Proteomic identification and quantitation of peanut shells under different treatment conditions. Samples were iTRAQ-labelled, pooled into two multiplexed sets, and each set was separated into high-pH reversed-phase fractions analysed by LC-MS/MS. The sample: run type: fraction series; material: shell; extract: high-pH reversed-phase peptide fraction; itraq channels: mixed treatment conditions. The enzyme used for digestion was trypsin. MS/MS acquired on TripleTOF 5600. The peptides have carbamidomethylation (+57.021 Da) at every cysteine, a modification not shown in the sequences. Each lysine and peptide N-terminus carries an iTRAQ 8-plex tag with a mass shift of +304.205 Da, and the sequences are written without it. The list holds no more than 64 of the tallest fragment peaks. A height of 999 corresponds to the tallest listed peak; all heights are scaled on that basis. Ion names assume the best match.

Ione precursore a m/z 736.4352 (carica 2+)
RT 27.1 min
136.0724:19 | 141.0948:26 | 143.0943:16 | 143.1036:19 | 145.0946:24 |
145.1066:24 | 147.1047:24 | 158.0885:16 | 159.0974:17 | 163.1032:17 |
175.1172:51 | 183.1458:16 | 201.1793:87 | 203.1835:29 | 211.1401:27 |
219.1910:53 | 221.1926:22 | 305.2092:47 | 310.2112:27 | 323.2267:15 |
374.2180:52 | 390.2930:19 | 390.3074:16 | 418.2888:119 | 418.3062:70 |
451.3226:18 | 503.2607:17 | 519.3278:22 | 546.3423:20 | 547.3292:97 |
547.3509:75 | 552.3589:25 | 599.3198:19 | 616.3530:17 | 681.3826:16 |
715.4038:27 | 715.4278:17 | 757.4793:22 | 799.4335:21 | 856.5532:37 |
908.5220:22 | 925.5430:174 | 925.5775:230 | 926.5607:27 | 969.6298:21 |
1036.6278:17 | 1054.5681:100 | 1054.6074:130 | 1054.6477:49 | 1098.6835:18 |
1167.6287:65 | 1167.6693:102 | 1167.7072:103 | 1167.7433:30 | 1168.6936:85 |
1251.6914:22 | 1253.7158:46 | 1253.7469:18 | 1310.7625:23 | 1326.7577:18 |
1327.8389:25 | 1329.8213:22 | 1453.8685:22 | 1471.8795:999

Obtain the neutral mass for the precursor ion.
Evaluating 2 × (m/z − 1.00728) gives 1470.856 Da.

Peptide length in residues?
10 residues in total.

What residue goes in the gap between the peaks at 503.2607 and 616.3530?
The residue matching the gap of 113.0923 is leucine or isoleucine (L/I), residue mass 113.0841.

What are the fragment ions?
175.12 [y1]; 374.22 [y3]; 503.26 [y4]; 616.35 [y5]; 715.40 [y6]; 925.54 [y8]; 1054.61 [y9]; 418.29 [b1]; 547.33 [b2]; 757.48 [b4]; 856.55 [b5]; 969.63 [b6]; 1098.68 [b7]; 599.32 [y5-NH3]; 908.52 [y8-NH3]; 390.31 [a1]; 1471.88 [precursor]; 310.21 [PLV internal]

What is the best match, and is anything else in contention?
* LEPLVIEQAR, 99%

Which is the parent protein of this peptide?
Sigma 54 modulation/S30EA ribosomal protein C-terminal domain-containing protein (Ahy_A10g048942, A0A445B6D1), residues 280 to 289; it is shared, with other genes numbering 1.